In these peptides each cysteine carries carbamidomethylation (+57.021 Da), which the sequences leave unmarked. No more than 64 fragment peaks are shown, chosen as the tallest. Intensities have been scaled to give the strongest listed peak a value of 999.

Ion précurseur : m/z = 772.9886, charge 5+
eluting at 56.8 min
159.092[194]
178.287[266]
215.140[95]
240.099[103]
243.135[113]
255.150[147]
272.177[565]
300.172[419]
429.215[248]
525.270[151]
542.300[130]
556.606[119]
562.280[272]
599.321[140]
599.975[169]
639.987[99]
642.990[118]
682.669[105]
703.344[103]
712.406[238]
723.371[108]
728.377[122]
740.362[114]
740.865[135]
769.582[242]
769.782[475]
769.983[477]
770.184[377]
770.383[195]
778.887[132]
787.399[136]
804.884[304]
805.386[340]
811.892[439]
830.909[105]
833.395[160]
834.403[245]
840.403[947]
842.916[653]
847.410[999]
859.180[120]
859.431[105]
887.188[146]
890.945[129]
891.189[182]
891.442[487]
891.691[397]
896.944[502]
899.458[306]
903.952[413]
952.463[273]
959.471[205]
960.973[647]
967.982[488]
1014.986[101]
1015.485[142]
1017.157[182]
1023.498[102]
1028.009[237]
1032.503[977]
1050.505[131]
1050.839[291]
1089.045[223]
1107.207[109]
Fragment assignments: none made
ID: none found

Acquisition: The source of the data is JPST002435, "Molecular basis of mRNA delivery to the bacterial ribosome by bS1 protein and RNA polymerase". Sampled organism(s): Escherichia coli. Conditions of this sample: fraction: peptide SEC fraction 6. Protease used: trypsin. How were the spectra acquired? On Orbitrap Fusion Lumos, using HCD.